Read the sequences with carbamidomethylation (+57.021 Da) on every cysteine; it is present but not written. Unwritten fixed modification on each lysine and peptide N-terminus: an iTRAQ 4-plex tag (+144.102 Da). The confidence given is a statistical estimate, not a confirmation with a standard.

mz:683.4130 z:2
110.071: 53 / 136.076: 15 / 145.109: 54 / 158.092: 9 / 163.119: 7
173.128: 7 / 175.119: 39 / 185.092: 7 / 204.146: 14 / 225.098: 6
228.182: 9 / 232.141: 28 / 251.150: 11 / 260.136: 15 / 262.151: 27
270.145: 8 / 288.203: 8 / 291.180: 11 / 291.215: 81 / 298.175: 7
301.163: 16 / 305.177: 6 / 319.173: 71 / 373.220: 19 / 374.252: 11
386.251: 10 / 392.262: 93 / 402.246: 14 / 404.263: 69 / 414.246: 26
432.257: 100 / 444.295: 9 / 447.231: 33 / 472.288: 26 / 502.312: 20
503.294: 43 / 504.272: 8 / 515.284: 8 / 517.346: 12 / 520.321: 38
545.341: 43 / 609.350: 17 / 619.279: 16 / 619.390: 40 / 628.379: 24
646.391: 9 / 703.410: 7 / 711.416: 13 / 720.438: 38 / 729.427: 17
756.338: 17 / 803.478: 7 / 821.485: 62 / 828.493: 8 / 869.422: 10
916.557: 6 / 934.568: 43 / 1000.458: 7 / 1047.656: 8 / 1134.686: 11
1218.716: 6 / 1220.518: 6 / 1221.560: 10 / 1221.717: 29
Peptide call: SSILTTVQTK, 99%
Modified residues: only the fixed ones | Error: -0.3 ppm | Explained intensity: 67% | Bonds covered: 9 of 9 | Protein: Sperm acrosome-associated protein 7 (Spaca7, Q9D2S4) | Location: 75-84 | Protein's organism: Mus musculus | Measured neutral mass: 1364.811 Da | Order not fixed by the main ion series: none
Fragment matches: 432.257 -> b3 | 392.262 -> y2 | 291.215 -> y1 | 319.173 -> b2 | 404.263 -> a3 | 821.485 -> y6 | 145.109 -> intact tag | 503.294 -> y3-NH3 | 545.341 -> b4 | 934.568 -> y7 | 619.390 -> y4 | 520.321 -> y3 | 720.438 -> y5 | 232.141 -> b1 | 414.246 -> b3-H2O | 628.379 -> b5-H2O | 502.312 -> y3-H2O | 729.427 -> b6-H2O | 301.163 -> b2-H2O | 204.146 -> a1 | 517.346 -> a4 | 374.252 -> y2-H2O | 1134.686 -> y9 | 291.180 -> a2 | 646.391 -> b5 | 1047.656 -> y8 | 828.493 -> b7-H2O | 703.410 -> y5-NH3 | 803.478 -> y6-H2O | 916.557 -> y7-H2O

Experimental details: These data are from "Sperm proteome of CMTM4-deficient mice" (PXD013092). The sample comes from Mus musculus. Conditions of this sample: material: sperm; itraq mix: Cmtm4 knockout and wild type. Proteins were proteolysed with trypsin. Instrument | Q Exactive.